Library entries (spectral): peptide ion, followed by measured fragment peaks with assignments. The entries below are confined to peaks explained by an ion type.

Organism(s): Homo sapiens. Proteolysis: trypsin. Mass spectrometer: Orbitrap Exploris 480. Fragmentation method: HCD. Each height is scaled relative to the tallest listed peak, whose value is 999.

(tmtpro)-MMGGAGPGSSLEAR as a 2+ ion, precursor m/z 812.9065
112.09 172 <R-NH3 immonium>
158.09 214 <y1-NH3>
175.12 999 <y1>
212.10 110 <int GPG>
246.16 631 <y2>
305.21 426 <cleaved tag>
408.26 160 <a1>
436.25 337 <b1>
567.29 113 <b2>
681.34 172 <b4>
724.38 123 <a5>
752.38 164 <b5>
809.40 308 <b6>
816.42 164 <y8>
1058.52 186 <y12>
1189.56 192 <y13>
Probability: 0.99

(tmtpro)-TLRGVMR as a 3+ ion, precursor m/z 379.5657
112.09 376 <R-NH3 immonium>
158.09 256 <y1-NH3>
175.12 999 <y1>
289.13 219 <y2-NH3>
305.21 185 <cleaved tag>
306.16 165 <y2>
366.74 83 <b4^2+>
405.23 68 <y3>
406.26 365 <b1>
462.25 711 <y4>
601.32 351 <y5-NH3>
714.41 372 <y6-NH3>
Probability: 0.99